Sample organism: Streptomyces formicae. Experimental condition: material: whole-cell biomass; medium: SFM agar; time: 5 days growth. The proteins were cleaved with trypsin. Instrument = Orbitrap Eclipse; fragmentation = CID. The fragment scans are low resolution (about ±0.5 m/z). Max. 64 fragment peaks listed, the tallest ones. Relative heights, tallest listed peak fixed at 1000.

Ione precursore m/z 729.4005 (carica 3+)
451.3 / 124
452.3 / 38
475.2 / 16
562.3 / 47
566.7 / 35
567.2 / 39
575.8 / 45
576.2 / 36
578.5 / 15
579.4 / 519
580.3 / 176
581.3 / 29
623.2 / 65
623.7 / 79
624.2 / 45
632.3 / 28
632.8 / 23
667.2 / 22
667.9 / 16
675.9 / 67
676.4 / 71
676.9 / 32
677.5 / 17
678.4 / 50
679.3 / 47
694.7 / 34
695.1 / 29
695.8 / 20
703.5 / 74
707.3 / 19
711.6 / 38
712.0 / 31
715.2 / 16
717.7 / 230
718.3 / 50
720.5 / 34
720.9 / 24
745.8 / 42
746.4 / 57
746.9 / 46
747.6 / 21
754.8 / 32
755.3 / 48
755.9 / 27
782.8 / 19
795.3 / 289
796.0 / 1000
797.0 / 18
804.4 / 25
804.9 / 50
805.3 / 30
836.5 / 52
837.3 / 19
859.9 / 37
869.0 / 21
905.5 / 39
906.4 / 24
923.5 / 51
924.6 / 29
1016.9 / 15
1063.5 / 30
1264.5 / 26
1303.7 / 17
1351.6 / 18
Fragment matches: 451.3 -> y1 | 579.4 -> y2 | 678.4 -> y3 | 836.5 -> y5 | 923.5 -> y6 | 1063.5 -> b9 | 575.8 -> b10^2 | 632.3 -> b11^2 | 675.9 -> b12^2 | 804.4 -> b15^2 | 905.5 -> y6-H2O | 795.3 -> b15-H2O^2 | 452.3 -> y1 iso1 | 580.3 -> y2 iso1 | 837.3 -> y5 iso1 | 906.4 -> y6-H2O iso1 | 924.6 -> y6 iso1
Top hit: [TMTpro]-AATSAGDANSLSGTVQK[TMTpro]
Confidence in the match: very strong, 99%
Next best: none found
Theoretical neutral mass: 2185.1836 Da
Error: -1.8 ppm
Matched intensity: 37%
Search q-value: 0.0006
Species: Streptomyces formicae
Stretches of unproven order: A1-N9, G13-T14